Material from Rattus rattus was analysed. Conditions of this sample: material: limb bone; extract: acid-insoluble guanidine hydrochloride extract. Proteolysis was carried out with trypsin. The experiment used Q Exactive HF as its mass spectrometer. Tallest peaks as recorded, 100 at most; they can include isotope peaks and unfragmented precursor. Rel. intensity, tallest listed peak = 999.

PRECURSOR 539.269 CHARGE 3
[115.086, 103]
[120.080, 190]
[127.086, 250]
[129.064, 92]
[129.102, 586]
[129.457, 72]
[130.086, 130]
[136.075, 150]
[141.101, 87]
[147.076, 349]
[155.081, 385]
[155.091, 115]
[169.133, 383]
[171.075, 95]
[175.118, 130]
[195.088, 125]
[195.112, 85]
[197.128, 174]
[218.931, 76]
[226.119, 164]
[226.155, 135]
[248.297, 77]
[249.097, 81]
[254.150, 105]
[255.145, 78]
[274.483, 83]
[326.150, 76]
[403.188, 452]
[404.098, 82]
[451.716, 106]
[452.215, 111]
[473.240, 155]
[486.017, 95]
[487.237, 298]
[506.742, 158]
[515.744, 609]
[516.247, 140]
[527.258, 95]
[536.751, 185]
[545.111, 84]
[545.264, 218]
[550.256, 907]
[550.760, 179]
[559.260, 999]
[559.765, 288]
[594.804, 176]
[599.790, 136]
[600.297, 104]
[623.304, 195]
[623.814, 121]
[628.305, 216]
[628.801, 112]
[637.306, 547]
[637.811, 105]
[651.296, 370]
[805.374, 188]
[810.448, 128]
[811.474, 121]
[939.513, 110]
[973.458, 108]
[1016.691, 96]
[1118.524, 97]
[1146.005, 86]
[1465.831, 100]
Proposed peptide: HGNRGEPGPAGSVGPVGA
Certainty: almost certain, 99%
Not ruled out: -
Backbone bonds with an ion: 9 of 17
Protein match: Collagen alpha-2(I) chain (Col1a2, P02466)
Measured neutral mass: 1614.785 Da
What each peak is:
mz,ion
559.260,b12++
550.256,b12-H2O++
515.744,b11++
637.306,b14++
403.188,b8++
155.081,internal PG
169.133,internal PV-CO
651.296,b6
147.076,y2
487.237,b10++
559.765,b12++ M+1
127.086,internal PG-CO
628.305,b14-H2O++
623.304,a6
805.374,b8
550.760,b12-H2O++ M+1
197.128,internal PV
226.119,internal GPA
506.742,b11-H2O++
516.247,b11++ M+1
599.790,b13-H2O++
195.088,b2
628.801,b14-H2O++ M+1
452.215,b9++ M+1
973.458,b10
451.716,b9++
254.150,internal VGP
637.811,b14++ M+1
600.297,b13-H2O++ M+1
129.064,y2-H2O
326.150,b6++